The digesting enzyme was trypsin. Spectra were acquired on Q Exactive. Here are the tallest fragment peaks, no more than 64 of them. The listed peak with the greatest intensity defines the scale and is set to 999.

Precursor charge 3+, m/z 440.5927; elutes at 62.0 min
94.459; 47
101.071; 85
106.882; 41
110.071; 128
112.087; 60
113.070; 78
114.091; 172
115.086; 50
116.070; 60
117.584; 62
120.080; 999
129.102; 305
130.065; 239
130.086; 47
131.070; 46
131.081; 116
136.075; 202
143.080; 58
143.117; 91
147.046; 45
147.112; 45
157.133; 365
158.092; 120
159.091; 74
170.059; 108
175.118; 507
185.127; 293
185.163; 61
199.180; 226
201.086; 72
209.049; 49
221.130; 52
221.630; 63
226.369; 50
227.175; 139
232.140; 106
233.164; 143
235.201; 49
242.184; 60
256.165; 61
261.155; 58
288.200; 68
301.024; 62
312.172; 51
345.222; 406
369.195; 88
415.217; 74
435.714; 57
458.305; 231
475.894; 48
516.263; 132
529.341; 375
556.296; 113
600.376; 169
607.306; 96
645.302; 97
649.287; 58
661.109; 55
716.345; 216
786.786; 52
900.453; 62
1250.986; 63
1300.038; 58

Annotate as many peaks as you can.
175.118: y1 | 288.200: y2 | 345.222: y3 | 458.305: y4 | 529.341: y5 | 600.376: y6 | 242.184: b2 | 607.306: b5 | 158.092: y1-NH3 | 256.165: internal-IAA | 112.087: imm(R-NH3) | 136.075: imm(Y)

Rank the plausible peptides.
IKYSDIAALGIR (0.99)
Probable co-eluting peptide: GTFLALAEFHGR (3+, m/z 440.23): 232.140: y2 | 369.195: y3 | 516.263: y4 | 645.302: y5 | 716.345: y6